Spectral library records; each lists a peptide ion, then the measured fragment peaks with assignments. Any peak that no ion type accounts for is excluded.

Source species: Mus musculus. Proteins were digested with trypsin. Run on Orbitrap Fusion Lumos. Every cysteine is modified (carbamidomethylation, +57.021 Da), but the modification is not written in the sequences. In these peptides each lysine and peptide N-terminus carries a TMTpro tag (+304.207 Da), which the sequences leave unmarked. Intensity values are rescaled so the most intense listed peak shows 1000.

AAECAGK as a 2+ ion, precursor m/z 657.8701
201.087, 38 "int. AE"
232.075, 22 "int. CA"
272.069, 29 "int. EC-H2O"
290.080, 23 "int. EC"
305.214, 648 "intact tag"
343.107, 37 "int. AEC-H2O"
348.256, 434 "a1"
361.117, 59 "int. AEC"
376.251, 1000 "b1"
419.293, 94 "a2"
432.154, 27 "int. AECA"
447.288, 521 "b2"
451.319, 330 "y1"
508.341, 526 "y2"
548.335, 185 "a3"
576.330, 649 "b3"
579.378, 363 "y3"
708.366, 241 "a4"
722.379, 24 "y4-NH3"
736.361, 532 "b4"
739.408, 313 "y4"
779.403, 114 "a5"
807.397, 291 "b5"
850.441, 57 "y5-H2O"
864.419, 154 "b6"
868.449, 191 "y5"
939.487, 296 "y6"
Reliability: almost certain

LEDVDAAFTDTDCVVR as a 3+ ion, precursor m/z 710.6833
120.080, 493 "imm F"
158.092, 37 "y1-NH3"
175.118, 299 "y1"
187.107, 56 "int. DV-CO"
199.071, 32 "int. TD-H2O"
215.102, 79 "int. DV"
217.081, 47 "int. TD"
274.187, 52 "y2"
305.214, 278 "intact tag"
330.129, 56 "int. DVD"
390.303, 53 "a1"
418.298, 396 "b1"
533.286, 341 "y4"
547.340, 195 "b2"
644.354, 70 "b3-H2O"
648.312, 107 "y5"
662.367, 1000 "b3"
749.360, 311 "y6"
761.436, 153 "b4"
846.375, 44 "y7-H2O"
864.386, 281 "y7"
876.462, 736 "b5"
947.424, 45 "y8-H2O"
947.499, 240 "b6"
965.434, 396 "y8"
1018.536, 199 "b7"
1094.489, 67 "y9-H2O"
1112.502, 306 "y9"
1183.537, 85 "y10"
Reliability: almost certain

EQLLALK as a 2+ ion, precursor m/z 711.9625
305.214, 647 "intact tag"
406.261, 195 "a1"
434.256, 723 "b1"
451.319, 1000 "y1"
562.314, 702 "b2"
564.403, 395 "y2"
635.440, 451 "y3"
647.403, 218 "a3"
675.398, 781 "b3"
748.523, 261 "y4"
760.488, 94 "a4"
788.481, 691 "b4"
831.523, 35 "a5"
859.518, 641 "b5"
861.606, 146 "y5"
972.601, 200 "b6"
989.665, 81 "y6"
Reliability: highly likely
Competing matches: EQIIALK (less likely)

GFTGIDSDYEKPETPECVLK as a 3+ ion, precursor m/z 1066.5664
136.075, 91 "imm Y"
199.107, 53 "int. TP"
227.102, 138 "int. PE"
232.111, 39 "int. CV-CO"
260.106, 30 "int. CV"
305.214, 704 "intact tag"
310.138, 32 "int. PET-H2O"
328.150, 106 "int. PET"
362.235, 265 "b1"
387.132, 239 "int. PEC"
451.319, 1000 "y1"
481.308, 167 "a2"
486.201, 134 "int. PECV"
509.304, 265 "b2"
525.302, 42 "y6 2+"
530.361, 47 "int. KP"
562.352, 59 "int. EK"
564.403, 595 "y2"
582.357, 55 "a3"
599.285, 76 "int. PECVL"
610.351, 261 "b3"
659.404, 29 "int. EKP"
663.471, 147 "y3"
667.372, 313 "b4"
714.276, 70 "int. PETPEC"
725.414, 84 "int. YEK"
752.461, 133 "a5"
780.455, 203 "b5"
823.502, 300 "y4"
895.481, 716 "b6"
952.544, 46 "y5"
982.514, 56 "b7"
1031.584, 35 "y6-H2O"
1049.596, 783 "y6"
1079.528, 41 "b8-H2O"
1097.541, 585 "b8"
1150.643, 228 "y7"
1232.612, 42 "a9"
1260.604, 155 "b9"
1279.680, 44 "y8"
1358.727, 88 "y9-H2O"
1361.645, 84 "a10"
1371.634, 29 "b10-H2O"
1376.738, 529 "y9"
1389.645, 374 "b10"
1793.949, 42 "a11"
1809.037, 69 "y10"
1821.947, 347 "b11"
2048.046, 162 "b13"
2149.087, 98 "b14"
Reliability: almost certain